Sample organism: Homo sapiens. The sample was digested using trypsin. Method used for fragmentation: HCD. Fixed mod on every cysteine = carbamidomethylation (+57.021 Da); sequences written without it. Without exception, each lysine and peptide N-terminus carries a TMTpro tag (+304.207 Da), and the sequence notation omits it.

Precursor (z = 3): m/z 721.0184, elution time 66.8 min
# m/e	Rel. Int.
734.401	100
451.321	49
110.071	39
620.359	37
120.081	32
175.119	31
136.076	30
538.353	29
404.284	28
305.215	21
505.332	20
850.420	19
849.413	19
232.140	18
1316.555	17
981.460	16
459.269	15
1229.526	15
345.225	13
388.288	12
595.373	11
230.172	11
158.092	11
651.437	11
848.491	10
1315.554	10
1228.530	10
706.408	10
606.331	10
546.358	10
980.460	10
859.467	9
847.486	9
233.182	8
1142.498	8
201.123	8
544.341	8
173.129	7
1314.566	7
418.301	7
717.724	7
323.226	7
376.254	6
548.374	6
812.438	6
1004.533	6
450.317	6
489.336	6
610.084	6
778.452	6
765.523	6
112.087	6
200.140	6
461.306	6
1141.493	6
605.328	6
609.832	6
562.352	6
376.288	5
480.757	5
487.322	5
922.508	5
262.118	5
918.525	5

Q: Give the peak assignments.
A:
m/z 175.119: y1 +R
m/z 232.140: y2 +G
m/z 345.225: y3 +L
m/z 459.269: y4 +N
m/z 606.331: y5 +F
m/z 980.460: y8 +MEN
m/z 1314.566: y11 +SSC
m/z 404.284: b1 +V
m/z 505.332: b2 +T
m/z 620.359: b3 +D
m/z 734.401: b4 +N
m/z 847.486: b5 +I
m/z 158.092: y1-NH3
m/z 487.322: b2-H2O
m/z 1004.533: b7-NH3
m/z 376.288: a1
m/z 706.408: a4
m/z 173.129: internal IS-CO
m/z 201.123: internal IS
m/z 262.118: internal NF
m/z 112.087: immonium R-NH3
m/z 120.081: immonium F
m/z 305.215: intact tag

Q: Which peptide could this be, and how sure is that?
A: VTDNISSCMENFNLGR 99%